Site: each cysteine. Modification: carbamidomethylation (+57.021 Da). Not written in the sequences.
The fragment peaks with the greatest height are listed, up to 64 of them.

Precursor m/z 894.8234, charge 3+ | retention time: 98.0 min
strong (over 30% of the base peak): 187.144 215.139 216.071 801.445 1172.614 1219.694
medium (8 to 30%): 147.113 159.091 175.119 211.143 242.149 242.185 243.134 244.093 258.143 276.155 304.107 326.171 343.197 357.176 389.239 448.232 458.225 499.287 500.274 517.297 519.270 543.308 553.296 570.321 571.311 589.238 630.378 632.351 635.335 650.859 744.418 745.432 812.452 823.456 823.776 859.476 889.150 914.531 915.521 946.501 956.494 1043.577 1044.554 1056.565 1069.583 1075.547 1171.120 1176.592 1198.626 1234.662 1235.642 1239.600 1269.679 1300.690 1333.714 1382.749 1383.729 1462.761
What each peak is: [(147.113, "y(1)"), (187.144, "a(2)"), (215.139, "b(2)"), (242.149, "internal IQ"), (242.185, "internal LK"), (243.134, "internal EI"), (244.093, "internal QD"), (258.143, "y(2)-H2O"), (276.155, "y(2)"), (326.171, "b(3)-NH3"), (343.197, "b(3)"), (357.176, "internal IQD"), (389.239, "y(3)"), (458.225, "b(4)"), (499.287, "y(4)-H2O"), (500.274, "y(4)-NH3"), (517.297, "y(4)"), (553.296, "b(5)-H2O"), (571.311, "b(5)"), (630.378, "y(5)"), (635.335, "b(11)++"), (650.859, "y(11)++"), (744.418, "y(6)"), (801.445, "y(7)"), (889.150, "p-NH3+++"), (914.531, "y(8)"), (956.494, "b(8)"), (1043.577, "y(9)"), (1056.565, "y(18)++"), (1069.583, "b(9)"), (1172.614, "y(10)"), (1198.626, "b(10)"), (1234.662, "y(21)++"), (1269.679, "b(11)"), (1300.690, "y(11)"), (1382.749, "b(12)")]
Best match: TIQDLKQEIEALKEEIGNIQLEK [very high]
Formula: C117H200N30O41 | Calculated mass: 2681.4487 Da | Mass error: -0.1 ppm | Species: Bos taurus | Measured neutral mass: 2681.448 Da | Residues the ladder does not order: T1-I2, K6-E8

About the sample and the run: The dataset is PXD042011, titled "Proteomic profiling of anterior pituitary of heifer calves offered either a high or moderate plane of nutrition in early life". This sample is of Bos taurus origin. Conditions of this sample: material: anterior pituitary; treatment: high plane of nutrition; time: 21 weeks of age. Proteins were proteolysed with trypsin. Mass spectrometer: Q Exactive HF. Fragmentation method: HCD.